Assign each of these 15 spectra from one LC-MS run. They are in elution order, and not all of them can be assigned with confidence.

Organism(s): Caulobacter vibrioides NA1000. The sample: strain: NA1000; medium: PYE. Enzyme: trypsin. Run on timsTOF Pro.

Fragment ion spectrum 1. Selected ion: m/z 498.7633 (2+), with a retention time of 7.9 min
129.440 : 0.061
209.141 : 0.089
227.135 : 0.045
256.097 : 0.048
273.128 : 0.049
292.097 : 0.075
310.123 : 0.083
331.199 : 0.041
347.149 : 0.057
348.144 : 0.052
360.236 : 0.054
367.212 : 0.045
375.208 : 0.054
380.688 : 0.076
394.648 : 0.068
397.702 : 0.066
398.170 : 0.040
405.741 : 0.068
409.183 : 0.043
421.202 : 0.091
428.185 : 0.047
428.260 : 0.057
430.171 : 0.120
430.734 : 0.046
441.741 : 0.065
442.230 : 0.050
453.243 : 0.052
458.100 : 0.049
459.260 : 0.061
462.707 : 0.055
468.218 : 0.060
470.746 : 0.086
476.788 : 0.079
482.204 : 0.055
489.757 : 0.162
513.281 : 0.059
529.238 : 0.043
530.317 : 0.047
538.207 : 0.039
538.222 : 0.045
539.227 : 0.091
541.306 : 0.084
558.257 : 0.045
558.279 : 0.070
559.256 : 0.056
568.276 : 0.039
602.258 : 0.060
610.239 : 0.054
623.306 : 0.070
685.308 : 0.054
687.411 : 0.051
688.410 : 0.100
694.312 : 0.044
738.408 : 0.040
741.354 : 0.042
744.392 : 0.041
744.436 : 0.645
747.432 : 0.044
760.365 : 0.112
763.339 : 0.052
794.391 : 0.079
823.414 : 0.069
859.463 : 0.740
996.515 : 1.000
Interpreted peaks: 360.24 -> y3+, 409.18 -> b4+, 489.76 -> parent-H2O++, 538.22 -> b5+, 687.41 -> y6+, 694.31 -> b7+, 744.44 -> y7+, 859.46 -> y8+, 996.52 -> parent+
Proposed peptide: HN[+0.9840]GVEVGKR (prob. 99%)
Modifications: deamidation on N2; Taxon: Caulobacter vibrioides

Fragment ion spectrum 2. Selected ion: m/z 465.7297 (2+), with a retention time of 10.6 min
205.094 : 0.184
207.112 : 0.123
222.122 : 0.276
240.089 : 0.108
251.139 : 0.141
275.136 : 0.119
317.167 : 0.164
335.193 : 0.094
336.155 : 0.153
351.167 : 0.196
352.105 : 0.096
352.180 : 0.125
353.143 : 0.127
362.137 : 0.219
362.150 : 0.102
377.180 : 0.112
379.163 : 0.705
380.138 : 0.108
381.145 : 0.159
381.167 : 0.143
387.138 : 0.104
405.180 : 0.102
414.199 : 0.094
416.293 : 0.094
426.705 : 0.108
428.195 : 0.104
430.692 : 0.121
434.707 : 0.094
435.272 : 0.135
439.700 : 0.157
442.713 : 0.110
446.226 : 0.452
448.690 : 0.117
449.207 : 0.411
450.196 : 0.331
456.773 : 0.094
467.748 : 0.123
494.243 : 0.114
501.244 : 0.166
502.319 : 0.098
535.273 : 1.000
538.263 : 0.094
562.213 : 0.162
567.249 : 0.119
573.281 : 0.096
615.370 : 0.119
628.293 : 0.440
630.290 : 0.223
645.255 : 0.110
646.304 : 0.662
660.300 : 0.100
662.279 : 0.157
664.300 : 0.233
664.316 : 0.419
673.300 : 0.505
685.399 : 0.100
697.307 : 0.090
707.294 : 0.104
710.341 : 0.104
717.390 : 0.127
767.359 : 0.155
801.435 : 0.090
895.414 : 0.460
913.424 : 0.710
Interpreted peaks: 335.19 -> y3+, 379.16 -> b4-NH3+, 446.23 -> y4-H2O+, 449.21 -> b5-H2O+, 450.20 -> b5-NH3+, 535.27 -> y5+, 628.29 -> y6-H2O+, 646.30 -> y6+, 697.31 -> b7+
Proposed peptide: GNLE[-18.0106]AETSK (prob. 35%)

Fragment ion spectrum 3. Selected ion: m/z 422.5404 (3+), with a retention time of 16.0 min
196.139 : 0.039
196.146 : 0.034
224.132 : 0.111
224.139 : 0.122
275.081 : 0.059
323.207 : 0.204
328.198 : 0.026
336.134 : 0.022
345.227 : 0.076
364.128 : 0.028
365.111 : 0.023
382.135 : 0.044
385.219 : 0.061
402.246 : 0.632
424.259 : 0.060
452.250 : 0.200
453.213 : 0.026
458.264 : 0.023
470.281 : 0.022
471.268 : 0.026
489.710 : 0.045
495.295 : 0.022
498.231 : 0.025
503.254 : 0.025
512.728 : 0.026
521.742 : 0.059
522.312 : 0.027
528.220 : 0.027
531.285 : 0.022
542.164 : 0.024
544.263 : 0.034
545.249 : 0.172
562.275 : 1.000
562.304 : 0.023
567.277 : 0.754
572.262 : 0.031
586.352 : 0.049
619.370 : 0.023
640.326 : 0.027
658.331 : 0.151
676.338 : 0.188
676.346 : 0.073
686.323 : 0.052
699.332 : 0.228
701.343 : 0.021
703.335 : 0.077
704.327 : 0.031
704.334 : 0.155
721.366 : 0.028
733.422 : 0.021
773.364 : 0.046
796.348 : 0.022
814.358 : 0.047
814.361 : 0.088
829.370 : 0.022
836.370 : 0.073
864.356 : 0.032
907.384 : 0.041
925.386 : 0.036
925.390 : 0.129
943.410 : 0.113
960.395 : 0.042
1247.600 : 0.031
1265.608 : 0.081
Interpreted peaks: none made
Proposed peptide: unknown

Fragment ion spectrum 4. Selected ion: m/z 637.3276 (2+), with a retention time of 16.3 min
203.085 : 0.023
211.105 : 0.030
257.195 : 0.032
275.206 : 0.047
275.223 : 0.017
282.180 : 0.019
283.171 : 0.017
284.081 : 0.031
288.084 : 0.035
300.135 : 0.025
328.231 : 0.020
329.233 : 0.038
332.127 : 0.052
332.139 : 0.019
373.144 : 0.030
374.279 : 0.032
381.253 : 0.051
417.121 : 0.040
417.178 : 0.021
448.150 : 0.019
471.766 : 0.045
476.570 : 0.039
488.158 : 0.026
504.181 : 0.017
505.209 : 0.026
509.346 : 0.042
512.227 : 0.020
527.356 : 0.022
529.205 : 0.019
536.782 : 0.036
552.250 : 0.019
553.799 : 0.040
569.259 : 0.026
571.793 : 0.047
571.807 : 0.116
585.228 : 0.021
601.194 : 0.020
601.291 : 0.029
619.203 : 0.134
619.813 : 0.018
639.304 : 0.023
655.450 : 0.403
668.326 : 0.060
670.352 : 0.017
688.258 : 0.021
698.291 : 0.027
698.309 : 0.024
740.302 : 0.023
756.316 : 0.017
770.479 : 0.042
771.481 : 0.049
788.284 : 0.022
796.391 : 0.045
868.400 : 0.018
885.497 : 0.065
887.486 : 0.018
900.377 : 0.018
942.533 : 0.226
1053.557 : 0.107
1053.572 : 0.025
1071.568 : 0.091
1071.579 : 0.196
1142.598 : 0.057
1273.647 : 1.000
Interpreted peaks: 203.09 -> b2+, 257.20 -> y2-H2O+, 275.21 -> y2+, 282.18 -> int PAL, 288.08 -> int GDD, 328.23 -> y6++, 332.13 -> b3+, 374.28 -> y3+, 471.77 -> y9++, 504.18 -> b5+, 509.35 -> int PALVK, 571.81 -> y11++, 601.19 -> b6-H2O+, 619.20 -> b6+, 655.45 -> y6+, 770.48 -> y7+, 885.50 -> y8+, 900.38 -> b9+, 942.53 -> y9+, 1053.56 -> y10-H2O+, 1071.57 -> y10+, 1142.60 -> y11+, 1273.65 -> parent+
Proposed peptide: MAEGDDPALVKK (prob. 99%)
Modifications: none; Taxon: Caulobacter vibrioides

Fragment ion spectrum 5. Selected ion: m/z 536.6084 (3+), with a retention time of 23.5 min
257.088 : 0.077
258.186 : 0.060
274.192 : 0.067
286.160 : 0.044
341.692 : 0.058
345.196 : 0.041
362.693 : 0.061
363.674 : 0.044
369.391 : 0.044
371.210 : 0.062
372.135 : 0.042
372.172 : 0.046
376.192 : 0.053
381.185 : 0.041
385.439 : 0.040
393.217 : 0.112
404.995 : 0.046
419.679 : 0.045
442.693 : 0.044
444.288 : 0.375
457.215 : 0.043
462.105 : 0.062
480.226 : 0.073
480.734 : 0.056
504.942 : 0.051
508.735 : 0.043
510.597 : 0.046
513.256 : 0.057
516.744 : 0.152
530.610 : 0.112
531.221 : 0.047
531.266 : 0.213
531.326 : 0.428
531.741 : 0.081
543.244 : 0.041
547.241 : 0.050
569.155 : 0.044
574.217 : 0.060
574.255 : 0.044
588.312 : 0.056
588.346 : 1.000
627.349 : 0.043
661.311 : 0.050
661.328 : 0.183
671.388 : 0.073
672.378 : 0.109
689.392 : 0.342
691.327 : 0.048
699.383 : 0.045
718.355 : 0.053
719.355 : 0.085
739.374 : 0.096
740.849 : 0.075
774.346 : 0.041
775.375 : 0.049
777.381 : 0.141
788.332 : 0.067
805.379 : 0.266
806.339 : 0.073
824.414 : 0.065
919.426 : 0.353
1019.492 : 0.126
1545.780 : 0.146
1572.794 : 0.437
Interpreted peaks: 274.19 -> y2+, 286.16 -> y6-NH3++, 345.20 -> y7++, 393.22 -> y8-H2O++, 444.29 -> y4+, 530.61 -> parent-H2O+++, 531.33 -> y5+, 574.26 -> b11-NH3++, 588.35 -> y6+, 661.33 -> b5+, 671.39 -> y7-H2O+, 672.38 -> y7-NH3+, 689.39 -> y7+, 718.36 -> b6+, 805.38 -> b7+, 919.43 -> b8+
Proposed peptide: LFREDGSNTGSGLVR (prob. 99%)
Modifications: none; Taxon: Caulobacter vibrioides

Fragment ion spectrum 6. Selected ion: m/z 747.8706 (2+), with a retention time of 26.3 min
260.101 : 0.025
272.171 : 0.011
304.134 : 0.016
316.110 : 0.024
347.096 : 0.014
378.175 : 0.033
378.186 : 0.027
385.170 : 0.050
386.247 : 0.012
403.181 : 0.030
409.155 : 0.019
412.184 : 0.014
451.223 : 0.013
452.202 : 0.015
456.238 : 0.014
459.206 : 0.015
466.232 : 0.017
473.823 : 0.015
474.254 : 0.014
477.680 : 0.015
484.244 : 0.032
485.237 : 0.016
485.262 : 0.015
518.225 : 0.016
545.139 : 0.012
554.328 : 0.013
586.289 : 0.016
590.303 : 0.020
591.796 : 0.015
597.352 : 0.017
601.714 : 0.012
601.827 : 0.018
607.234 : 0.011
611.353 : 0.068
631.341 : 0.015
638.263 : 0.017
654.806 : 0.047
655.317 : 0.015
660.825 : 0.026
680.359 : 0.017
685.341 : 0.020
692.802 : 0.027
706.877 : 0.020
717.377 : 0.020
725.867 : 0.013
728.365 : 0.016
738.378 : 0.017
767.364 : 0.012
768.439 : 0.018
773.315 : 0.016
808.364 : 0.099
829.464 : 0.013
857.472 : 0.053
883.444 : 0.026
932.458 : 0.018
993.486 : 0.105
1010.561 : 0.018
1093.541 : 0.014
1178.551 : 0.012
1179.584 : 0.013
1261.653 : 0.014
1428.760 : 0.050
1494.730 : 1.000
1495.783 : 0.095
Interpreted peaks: 378.18 -> y3+, 385.17 -> b4-H2O+, 403.18 -> b4+, 484.24 -> b5-H2O+, 586.29 -> b11-NH3++, 590.30 -> y10++, 638.26 -> y5+, 654.81 -> y11++, 808.36 -> y7+, 857.47 -> b8+, 993.49 -> y8+, 1179.58 -> y10+, 1494.73 -> parent+
Proposed peptide: SVESVK[+57.0215]GLMEAC[+57.0215]K (prob. 75%)

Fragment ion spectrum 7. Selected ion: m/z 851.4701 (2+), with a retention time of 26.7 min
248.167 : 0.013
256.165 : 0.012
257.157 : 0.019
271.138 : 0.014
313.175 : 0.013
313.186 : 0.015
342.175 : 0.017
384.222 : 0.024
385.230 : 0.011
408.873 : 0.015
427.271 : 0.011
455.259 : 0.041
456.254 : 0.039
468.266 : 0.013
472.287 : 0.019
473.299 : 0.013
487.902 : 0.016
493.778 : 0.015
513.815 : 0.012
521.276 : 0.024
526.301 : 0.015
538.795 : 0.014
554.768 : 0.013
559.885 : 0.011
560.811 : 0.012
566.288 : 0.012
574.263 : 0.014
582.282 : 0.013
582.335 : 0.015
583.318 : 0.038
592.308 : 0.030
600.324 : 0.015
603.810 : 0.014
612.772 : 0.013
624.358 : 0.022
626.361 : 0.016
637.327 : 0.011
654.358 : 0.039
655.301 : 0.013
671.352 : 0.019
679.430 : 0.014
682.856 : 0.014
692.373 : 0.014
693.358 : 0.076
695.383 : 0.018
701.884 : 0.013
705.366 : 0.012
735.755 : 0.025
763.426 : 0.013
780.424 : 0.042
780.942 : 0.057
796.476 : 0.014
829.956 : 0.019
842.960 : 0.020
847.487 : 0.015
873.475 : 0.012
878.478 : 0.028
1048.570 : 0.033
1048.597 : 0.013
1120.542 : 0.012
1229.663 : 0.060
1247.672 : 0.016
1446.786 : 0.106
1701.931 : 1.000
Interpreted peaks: 256.17 -> b3+, 271.14 -> int AAQ, 313.19 -> b4+, 342.18 -> int AAQA, 384.22 -> b5+, 455.26 -> b6+, 521.28 -> y4+, 566.29 -> b7-NH3+, 582.34 -> b13-H2O++, 583.32 -> b7+, 592.31 -> y5+, 626.36 -> a8+, 637.33 -> b8-NH3+, 654.36 -> b8+, 671.35 -> b14++, 693.36 -> y6+, 695.38 -> y13++, 780.42 -> y15++, 842.96 -> parent-NH3++, 878.48 -> y7+, 1048.57 -> y9+, 1229.66 -> y11-H2O+, 1247.67 -> y11+, 1446.79 -> y14+, 1701.93 -> parent+
Proposed peptide: AALGAAQAGLK[+57.0215]TAC[+57.0215]ITK (prob. 75%)

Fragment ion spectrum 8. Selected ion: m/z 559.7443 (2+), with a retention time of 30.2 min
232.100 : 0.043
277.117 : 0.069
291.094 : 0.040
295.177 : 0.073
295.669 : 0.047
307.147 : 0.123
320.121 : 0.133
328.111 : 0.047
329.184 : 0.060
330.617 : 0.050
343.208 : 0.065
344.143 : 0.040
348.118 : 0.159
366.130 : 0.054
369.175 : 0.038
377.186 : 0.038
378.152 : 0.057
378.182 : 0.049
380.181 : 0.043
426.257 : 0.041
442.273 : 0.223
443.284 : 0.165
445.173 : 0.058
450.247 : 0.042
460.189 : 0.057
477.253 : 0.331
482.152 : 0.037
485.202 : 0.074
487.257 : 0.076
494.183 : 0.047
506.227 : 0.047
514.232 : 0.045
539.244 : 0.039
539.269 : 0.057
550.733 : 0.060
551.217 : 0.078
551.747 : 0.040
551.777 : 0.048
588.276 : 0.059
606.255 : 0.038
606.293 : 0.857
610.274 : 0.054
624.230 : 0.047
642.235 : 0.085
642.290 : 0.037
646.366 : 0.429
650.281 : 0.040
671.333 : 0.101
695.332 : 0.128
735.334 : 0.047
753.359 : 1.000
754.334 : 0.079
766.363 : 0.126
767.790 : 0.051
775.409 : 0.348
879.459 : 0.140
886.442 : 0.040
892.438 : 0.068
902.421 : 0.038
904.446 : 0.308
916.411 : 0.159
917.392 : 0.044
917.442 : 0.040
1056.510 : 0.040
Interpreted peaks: 277.12 -> int FE, 307.15 -> y2+, 348.12 -> b3-H2O+, 366.13 -> b3+, 377.19 -> y6++, 378.18 -> y3+, 460.19 -> int EVAC[+57.0215], 477.25 -> y4+, 550.73 -> parent-H2O++, 588.28 -> y5-H2O+, 606.29 -> y5+, 624.23 -> b5-H2O+, 642.24 -> b5+, 753.36 -> y6+, 916.41 -> y7+
Proposed peptide: N[+0.9840]SYFEVAC[+57.0215]K (prob. 99%)
Modifications: deamidation on N1 and carbamidomethylation on C8; Taxon: Caulobacter vibrioides

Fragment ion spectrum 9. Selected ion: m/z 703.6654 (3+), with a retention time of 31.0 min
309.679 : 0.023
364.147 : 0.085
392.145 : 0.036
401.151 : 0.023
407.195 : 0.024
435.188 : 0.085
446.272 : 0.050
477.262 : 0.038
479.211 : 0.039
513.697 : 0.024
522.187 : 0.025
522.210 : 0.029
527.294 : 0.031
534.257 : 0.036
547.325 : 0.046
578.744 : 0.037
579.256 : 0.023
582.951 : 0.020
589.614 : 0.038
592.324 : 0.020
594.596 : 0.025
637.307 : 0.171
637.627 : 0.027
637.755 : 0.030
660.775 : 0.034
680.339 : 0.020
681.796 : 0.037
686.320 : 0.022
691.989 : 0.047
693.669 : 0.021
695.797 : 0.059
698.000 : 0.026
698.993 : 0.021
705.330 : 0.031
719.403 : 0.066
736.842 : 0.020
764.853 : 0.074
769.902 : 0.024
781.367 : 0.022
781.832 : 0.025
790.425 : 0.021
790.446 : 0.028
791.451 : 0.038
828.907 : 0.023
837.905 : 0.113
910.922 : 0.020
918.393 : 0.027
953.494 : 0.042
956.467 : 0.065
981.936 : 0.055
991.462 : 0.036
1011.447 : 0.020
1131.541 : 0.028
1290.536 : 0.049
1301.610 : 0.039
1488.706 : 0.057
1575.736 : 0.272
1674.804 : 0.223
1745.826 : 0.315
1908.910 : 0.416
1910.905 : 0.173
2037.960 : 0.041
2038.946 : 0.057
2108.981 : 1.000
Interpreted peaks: 309.68 -> y6++, 364.15 -> b3+, 407.20 -> a4+, 435.19 -> b4+, 446.27 -> y4+, 477.26 -> y9++, 534.26 -> b5+, 547.33 -> y5+, 698.00 -> parent-NH3+++, 719.40 -> y7+, 790.45 -> y8+, 828.91 -> y16-H2O++, 837.91 -> y16++, 953.49 -> y9+, 981.94 -> b19++, 1488.71 -> y14+, 1575.74 -> y15+, 1674.80 -> y16+, 1745.83 -> y17+, 1908.91 -> y18+, 2037.96 -> y19+, 2038.95 -> y19+ M+1, 2108.98 -> parent+
Proposed peptide: AEYAVSPDTAIYATATGNKK with a potassium ion in place of a proton (+37.956 Da); the site is not settled (prob. 90%)
Taxon: Caulobacter vibrioides

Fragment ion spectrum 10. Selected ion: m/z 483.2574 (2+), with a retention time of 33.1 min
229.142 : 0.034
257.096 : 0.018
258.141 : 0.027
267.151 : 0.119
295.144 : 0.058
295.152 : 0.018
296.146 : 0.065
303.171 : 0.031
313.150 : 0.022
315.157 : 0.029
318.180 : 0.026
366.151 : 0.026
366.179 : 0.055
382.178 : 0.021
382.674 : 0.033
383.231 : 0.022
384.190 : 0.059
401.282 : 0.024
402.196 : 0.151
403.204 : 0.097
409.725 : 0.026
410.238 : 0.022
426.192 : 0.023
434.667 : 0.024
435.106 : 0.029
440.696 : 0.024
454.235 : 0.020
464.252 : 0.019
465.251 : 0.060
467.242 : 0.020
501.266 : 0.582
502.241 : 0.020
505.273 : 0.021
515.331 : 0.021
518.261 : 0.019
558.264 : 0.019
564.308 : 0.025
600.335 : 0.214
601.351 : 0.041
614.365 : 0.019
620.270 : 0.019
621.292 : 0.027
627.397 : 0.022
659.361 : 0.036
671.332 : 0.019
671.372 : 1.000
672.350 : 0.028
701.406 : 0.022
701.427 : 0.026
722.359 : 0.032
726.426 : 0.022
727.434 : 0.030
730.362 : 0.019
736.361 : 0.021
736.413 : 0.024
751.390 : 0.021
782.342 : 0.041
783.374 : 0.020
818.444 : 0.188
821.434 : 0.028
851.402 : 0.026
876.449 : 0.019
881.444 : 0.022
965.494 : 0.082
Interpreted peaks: 267.15 -> a2+, 295.14 -> b2+, 318.18 -> int FAV, 366.18 -> b3+, 384.19 -> y4-H2O+, 402.20 -> y4+, 409.73 -> y8++, 465.25 -> b4+, 501.27 -> y5+, 564.31 -> b5+, 600.34 -> y6+, 671.37 -> y7+, 818.44 -> y8+
Proposed peptide: FFAVVDT[-18.0106]GK (prob. 50%); alternatively FFAVVD[-18.0106]TGK (prob. 40%)
These differ only in where the modification sits.
Taxon: Caulobacter vibrioides

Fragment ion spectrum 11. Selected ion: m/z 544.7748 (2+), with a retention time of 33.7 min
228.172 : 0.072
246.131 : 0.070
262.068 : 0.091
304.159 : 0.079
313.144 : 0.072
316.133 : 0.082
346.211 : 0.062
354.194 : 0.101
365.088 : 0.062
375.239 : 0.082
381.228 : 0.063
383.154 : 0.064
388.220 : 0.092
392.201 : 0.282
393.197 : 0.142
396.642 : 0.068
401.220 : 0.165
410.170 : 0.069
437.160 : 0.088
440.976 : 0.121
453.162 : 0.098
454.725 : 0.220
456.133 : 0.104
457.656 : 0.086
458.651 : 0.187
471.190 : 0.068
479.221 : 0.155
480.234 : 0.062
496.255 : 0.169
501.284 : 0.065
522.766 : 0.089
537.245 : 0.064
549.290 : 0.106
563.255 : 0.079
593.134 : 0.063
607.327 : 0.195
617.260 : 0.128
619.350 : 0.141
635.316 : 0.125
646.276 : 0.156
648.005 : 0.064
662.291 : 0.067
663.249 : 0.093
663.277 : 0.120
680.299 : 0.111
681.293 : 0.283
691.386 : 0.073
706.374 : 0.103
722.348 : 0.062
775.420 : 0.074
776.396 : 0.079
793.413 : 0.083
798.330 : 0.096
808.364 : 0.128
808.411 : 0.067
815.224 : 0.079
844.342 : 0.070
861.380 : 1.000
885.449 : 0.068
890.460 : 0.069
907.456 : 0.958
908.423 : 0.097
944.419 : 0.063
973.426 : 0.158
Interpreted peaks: 228.17 -> b2+, 383.15 -> y3+, 453.16 -> y4-NH3+, 617.26 -> y5+, 619.35 -> b5+, 680.30 -> int PFFSSN, 775.42 -> b7-H2O+, 776.40 -> b7-NH3+, 793.41 -> b7+, 844.34 -> y7-NH3+, 861.38 -> y7+, 907.46 -> b8+
Proposed peptide: VKPFFSSNY (prob. 98%)
Modifications: none; Taxon: Caulobacter vibrioides

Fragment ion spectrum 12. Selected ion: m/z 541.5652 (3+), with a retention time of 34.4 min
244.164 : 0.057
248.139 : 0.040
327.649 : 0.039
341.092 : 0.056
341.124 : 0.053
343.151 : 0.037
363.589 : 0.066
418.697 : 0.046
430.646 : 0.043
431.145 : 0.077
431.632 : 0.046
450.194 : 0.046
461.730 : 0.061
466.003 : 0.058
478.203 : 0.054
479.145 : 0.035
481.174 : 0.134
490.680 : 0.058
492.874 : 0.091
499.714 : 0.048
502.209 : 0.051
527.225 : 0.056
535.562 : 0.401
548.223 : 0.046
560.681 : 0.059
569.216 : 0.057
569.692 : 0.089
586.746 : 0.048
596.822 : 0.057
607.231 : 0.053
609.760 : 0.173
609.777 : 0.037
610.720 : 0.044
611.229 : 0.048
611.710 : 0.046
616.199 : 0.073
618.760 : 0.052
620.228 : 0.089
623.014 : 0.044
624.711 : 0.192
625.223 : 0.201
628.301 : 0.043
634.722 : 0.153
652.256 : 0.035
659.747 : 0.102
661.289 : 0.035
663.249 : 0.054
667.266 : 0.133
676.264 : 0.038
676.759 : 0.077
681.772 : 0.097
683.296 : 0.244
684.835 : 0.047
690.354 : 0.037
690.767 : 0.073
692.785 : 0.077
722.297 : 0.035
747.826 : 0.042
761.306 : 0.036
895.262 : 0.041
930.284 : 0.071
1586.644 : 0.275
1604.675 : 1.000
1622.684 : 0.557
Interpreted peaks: none made
Proposed peptide: no reliable match

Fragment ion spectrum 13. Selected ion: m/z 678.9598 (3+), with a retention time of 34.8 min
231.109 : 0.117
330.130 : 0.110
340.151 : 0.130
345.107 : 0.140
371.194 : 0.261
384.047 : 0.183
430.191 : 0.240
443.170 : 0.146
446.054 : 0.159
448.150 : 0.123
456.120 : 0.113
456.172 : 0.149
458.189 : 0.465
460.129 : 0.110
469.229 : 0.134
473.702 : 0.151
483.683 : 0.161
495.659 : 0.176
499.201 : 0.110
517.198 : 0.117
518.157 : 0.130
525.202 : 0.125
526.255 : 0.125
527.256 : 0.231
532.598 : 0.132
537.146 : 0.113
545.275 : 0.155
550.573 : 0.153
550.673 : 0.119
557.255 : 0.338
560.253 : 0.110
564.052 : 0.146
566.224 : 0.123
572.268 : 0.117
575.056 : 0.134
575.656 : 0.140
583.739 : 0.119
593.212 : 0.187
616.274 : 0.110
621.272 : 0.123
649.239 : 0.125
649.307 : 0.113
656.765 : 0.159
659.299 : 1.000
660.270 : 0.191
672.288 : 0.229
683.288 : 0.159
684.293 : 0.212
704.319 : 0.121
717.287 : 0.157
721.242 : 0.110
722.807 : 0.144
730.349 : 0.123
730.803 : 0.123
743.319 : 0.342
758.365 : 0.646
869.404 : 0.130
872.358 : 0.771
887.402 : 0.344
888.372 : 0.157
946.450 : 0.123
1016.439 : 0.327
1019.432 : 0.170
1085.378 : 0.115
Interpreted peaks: 330.13 -> int VDD, 371.19 -> int DGVV, 430.19 -> a5+, 458.19 -> b5+, 526.26 -> y5-H2O+, 527.26 -> y5-NH3+, 557.26 -> b6+, 659.30 -> y6+, 672.29 -> b7+, 730.80 -> y13-H2O++, 743.32 -> b8+, 758.37 -> y7+, 869.40 -> y8-H2O+, 872.36 -> b9+, 887.40 -> y8+, 1016.44 -> y9+, 1019.43 -> b10+
Proposed peptide: ADDGVVDAEFEEVDDNKPA (prob. 99%)
Modifications: none; Taxon: Caulobacter vibrioides

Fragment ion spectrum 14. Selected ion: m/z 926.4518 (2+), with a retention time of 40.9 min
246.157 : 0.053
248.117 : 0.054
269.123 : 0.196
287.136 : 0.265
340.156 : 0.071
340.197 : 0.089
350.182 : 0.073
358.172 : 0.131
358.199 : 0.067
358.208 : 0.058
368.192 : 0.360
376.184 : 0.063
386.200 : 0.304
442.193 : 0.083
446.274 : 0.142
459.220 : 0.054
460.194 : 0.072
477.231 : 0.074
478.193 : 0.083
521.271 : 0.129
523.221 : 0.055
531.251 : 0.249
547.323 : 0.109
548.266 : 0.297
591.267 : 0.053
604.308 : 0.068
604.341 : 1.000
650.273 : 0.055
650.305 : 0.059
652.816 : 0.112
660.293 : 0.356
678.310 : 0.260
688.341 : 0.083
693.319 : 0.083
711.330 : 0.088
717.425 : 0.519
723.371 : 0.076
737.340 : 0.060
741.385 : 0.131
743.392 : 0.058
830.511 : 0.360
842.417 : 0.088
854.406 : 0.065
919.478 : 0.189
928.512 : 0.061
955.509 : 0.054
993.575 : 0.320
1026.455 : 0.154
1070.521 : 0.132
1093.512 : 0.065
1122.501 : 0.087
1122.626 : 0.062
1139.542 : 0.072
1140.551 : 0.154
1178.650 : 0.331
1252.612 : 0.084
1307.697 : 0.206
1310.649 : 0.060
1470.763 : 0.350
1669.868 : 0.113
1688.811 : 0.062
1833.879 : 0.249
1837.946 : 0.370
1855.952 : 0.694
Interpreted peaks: 358.17 -> y3-H2O+, 376.18 -> y3+, 459.22 -> y4-H2O+, 477.23 -> y4+, 531.25 -> y5-NH3+, 548.27 -> y5+, 693.32 -> y6-H2O+, 711.33 -> y6+, 723.37 -> b8-H2O+, 741.39 -> b8+, 842.42 -> b9+, 955.51 -> b10+, 1070.52 -> b11+, 1093.51 -> y10-H2O+, 1688.81 -> b17-NH3+
Proposed peptide: APDAATTLTLDAYATQTQ (prob. 90%)
Modifications: none; Taxon: Caulobacter vibrioides

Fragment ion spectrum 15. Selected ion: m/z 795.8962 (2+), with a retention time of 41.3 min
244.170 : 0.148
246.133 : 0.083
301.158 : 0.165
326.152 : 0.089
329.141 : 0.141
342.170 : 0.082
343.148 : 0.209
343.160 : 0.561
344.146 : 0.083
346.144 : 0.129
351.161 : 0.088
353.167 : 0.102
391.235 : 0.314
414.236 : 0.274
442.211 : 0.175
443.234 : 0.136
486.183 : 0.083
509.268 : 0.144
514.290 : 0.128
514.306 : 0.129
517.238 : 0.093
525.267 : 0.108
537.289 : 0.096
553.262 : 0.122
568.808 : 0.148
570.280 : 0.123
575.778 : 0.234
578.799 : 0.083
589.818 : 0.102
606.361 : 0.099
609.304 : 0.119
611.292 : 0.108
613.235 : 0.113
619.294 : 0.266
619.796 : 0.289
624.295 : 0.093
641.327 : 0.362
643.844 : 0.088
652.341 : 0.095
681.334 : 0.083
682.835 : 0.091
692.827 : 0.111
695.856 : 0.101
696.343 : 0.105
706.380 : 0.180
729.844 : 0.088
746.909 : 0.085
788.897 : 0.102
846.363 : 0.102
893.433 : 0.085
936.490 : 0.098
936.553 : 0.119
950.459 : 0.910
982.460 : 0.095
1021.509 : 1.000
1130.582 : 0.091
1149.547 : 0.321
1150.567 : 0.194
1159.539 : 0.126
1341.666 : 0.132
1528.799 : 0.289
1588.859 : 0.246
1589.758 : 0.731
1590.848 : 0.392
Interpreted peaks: 329.14 -> int DNV, 343.16 -> b3+, 391.24 -> y3+, 553.26 -> b5-NH3+, 570.28 -> b5+, 624.30 -> b6-NH3+, 641.33 -> b6+, 893.43 -> y7+, 950.46 -> y8+, 1021.51 -> y9+, 1149.55 -> y10+
Proposed peptide: LDNVQAGEMLEFPK (prob. 90%)
Modifications: none; Taxon: Caulobacter vibrioides